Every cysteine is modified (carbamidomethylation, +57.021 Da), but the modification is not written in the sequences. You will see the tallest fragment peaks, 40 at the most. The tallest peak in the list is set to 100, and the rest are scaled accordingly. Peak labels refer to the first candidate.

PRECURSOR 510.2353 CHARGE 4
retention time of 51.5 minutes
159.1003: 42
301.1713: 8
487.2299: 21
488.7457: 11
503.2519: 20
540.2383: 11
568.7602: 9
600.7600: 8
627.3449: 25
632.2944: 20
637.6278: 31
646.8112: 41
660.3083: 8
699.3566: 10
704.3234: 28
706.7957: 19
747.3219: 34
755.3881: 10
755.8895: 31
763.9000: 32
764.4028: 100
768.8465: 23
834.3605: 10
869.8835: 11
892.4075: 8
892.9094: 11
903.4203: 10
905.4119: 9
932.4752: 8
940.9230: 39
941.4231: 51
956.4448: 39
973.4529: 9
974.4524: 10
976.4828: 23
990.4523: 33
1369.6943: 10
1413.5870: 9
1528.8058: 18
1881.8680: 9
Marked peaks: [(159.1003, "z_1"), (301.1713, "z_3"), (488.7457, "c_8(2+)"), (503.2519, "z_5"), (568.7602, "c_9(2+)"), (600.7600, "z_10(2+)"), (627.3449, "c_5"), (632.2944, "z_6"), (637.6278, "z_16(3+)"), (646.8112, "c_10(2+)"), (704.3234, "c_11(2+)"), (706.7957, "z_12(2+)"), (747.3219, "z_7"), (768.8465, "c_12(2+)"), (834.3605, "c_13(2+)"), (869.8835, "c_14(2+)"), (903.4203, "z_8"), (940.9230, "c_16(2+)"), (941.4231, "c_16(2+) 13C"), (976.4828, "c_8")]
First choice: (-17.03)-QQELKDPHCRDEMAAAR - 0.99
PTMs: cyclisation to pyroglutamate on the N-terminus; Formula: C82H132N28O29S2; Monoisotopic mass: 2036.9156 Da; Precursor error: -1.7 ppm; Matched intensity: 54%; From protein: Catenin alpha-2 (Ctnna2, Q61301); Residues: 194-210

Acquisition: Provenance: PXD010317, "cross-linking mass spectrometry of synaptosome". The sample derives from Mus musculus. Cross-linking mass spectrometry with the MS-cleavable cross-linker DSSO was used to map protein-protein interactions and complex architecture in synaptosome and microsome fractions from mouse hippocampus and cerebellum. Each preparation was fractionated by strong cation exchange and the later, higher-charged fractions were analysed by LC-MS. Conditions of this sample: run type: fraction series; strain: C57BL/6; material: hippocampus; extract: synaptosome fraction; treatment: DSSO cross-linking; fraction: SCX fraction 19. The digestion used trypsin. Instrument used: LTQ Orbitrap Elite. Fragmentation used: ETD.